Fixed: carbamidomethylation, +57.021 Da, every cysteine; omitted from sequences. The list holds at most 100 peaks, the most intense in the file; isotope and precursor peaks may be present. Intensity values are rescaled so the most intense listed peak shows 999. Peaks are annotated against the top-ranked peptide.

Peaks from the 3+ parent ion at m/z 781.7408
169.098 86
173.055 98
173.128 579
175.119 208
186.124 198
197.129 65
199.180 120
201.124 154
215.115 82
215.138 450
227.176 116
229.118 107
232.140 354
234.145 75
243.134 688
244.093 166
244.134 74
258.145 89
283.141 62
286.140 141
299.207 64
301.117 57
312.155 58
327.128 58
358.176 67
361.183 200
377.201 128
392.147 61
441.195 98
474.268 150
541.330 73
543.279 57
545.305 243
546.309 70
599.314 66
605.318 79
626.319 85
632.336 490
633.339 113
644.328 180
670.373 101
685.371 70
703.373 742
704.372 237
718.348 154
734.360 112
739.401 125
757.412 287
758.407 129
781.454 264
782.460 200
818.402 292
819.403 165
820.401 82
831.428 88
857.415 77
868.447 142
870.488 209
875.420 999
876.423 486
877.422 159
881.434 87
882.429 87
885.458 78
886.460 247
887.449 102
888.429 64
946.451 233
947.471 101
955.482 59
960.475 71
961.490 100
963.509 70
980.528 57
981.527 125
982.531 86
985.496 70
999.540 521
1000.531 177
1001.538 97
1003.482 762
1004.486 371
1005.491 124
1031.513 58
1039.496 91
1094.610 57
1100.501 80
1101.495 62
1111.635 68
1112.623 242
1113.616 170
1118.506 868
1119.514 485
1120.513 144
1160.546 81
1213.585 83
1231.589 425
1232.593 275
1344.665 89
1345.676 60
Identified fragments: 175.119 y1; 232.140 y2; 361.183 y3; 474.268 y4; 545.305 y5; 632.336 y6; 703.373 y7; 818.402 y8; 875.420 y9; 946.451 y10; 1003.482 y11; 1118.506 y12; 1231.589 y13; 1344.665 y14; 243.134 b2; 541.330 b5; 670.373 b6; 886.460 b8; 999.540 b9; 1112.623 b10; 215.115 y2-NH3; 685.371 y7-H2O; 857.415 y9-H2O; 1100.501 y12-H2O; 1213.585 y13-H2O; 985.496 y20-H2O++; 868.447 b8-H2O; 981.527 b9-H2O; 1094.610 b10-H2O; 215.138 a2; 173.055 int DG; 186.124 int GK; 199.180 int II-CO; 201.124 int ID-CO; 227.176 int II; 229.118 int ID; 244.093 int DGA; 258.145 int KE; 286.140 int IDG; 299.207 int IGK; 301.117 int DGAG; 244.134 b2 M+1; 546.309 y5 M+1; 633.339 y6 M+1; 704.372 y7 M+1; 819.403 y8 M+1; 820.401 y8 M+2; 876.423 y9 M+1; 877.422 y9 M+2; 982.531 b9-H2O M+1; 1004.486 y11 M+1; 1005.491 y11 M+2; 1101.495 y12-H2O M+1; 1119.514 y12 M+1; 1120.513 y12 M+2; 1232.593 y13 M+1; 1345.676 y14 M+1
Leading candidate: IEIGKEN(deam)TIIIDGAGDASAIEGR [85%]
Calculated monoisotopic mass: 2342.1965 Da; Mass error: +1.7 ppm; Explained intensity: 73%; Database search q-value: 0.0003; From protein: Chaperonin GroEL (groEL, Q1LQS4); Location: 323-345; Species: Cupriavidus metallidurans; Measured neutral mass: 2342.201 Da; Order taken from the database: I1-E2, I3-K5, N7-T8

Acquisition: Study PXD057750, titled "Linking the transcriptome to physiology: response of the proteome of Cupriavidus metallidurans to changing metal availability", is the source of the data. Organism of origin: Cupriavidus metallidurans CH34. Conditions of this sample: medium: Tris-buffered mineral salt medium with sodium gluconate. Peptides were generated by digestion with trypsin. Setup: Orbitrap Exploris 480, HCD.